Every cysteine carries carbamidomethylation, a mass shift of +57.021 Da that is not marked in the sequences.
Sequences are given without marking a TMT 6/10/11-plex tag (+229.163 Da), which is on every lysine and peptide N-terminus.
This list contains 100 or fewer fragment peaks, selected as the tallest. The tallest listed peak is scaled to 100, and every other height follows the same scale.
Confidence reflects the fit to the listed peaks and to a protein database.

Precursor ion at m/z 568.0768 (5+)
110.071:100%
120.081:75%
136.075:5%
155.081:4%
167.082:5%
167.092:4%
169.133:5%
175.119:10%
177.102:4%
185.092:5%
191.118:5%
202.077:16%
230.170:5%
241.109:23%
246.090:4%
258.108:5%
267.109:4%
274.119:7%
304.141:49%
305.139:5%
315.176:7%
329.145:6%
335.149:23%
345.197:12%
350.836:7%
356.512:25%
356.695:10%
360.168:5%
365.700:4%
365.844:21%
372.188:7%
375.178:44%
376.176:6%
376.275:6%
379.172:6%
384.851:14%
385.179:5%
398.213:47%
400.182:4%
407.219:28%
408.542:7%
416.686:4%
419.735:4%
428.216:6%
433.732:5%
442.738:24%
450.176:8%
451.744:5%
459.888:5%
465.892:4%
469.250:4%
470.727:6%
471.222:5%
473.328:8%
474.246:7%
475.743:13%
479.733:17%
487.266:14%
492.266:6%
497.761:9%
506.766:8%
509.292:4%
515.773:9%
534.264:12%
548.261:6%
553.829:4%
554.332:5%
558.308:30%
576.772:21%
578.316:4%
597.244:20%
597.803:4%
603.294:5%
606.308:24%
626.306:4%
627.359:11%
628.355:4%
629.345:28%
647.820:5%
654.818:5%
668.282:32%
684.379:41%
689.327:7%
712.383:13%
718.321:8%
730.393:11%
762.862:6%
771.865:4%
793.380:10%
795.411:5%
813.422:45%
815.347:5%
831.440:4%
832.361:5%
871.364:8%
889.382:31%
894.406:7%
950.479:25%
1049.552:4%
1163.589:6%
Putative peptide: DFNHGTGHGVGSFMNVHEGPQNIR (confidence 0.99)
Mods: only the fixed ones; Calculated mass: 2835.3462 Da; Precursor mass error: +0.5 ppm; Share of listed intensity explained: 49%; Measured neutral mass: 2835.348 Da
Fragment ions:
- 110.071: H immonium
- 120.081: F immonium
- 155.081: int GP
- 175.119: y1
- 230.170: whole tag
- 246.090: int MN
- 267.109: int HE
- 345.197: b1
- 365.844: b8³⁺
- 372.188: b4²⁺
- 384.851: b9³⁺
- 398.213: y7-H2O²⁺
- 407.219: y7²⁺
- 465.892: b12³⁺
- 470.727: b7-H2O²⁺
- 471.222: b7-NH3²⁺
- 475.743: y8²⁺
- 479.733: b7²⁺
- 492.266: b2
- 548.261: b8²⁺
- 576.772: b9²⁺
- 578.316: a3
- 606.308: b3
- 626.306: b10²⁺
- 627.359: y5
- 647.820: y11²⁺
- 654.818: b11²⁺
- 684.379: y6
- 689.327: b12-H2O²⁺
- 762.862: b13-H2O²⁺
- 771.865: b13²⁺
- 793.380: y14²⁺
- 795.411: y7-H2O
- 813.422: y7
- 894.406: b15²⁺
- 950.479: y8
- 1049.552: y9
- 1163.589: y10

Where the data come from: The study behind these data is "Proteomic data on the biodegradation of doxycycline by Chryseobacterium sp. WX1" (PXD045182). Taxonomy: Chryseobacterium sp. P567. Cells lysed in 8 M urea/1% SDS with sonication, BCA quantified, reduced, alkylated, digested; peptides TMT-labelled, pooled, fractionated by high-pH C18 UPLC; fractions analysed on Orbitrap Exploris 480. Experimental condition: strain: WX1; material: cells; time: 24 h; medium: doxycycline degradation medium. Peptides were generated by digestion with trypsin. Acquisition: HCD on Orbitrap Exploris 480.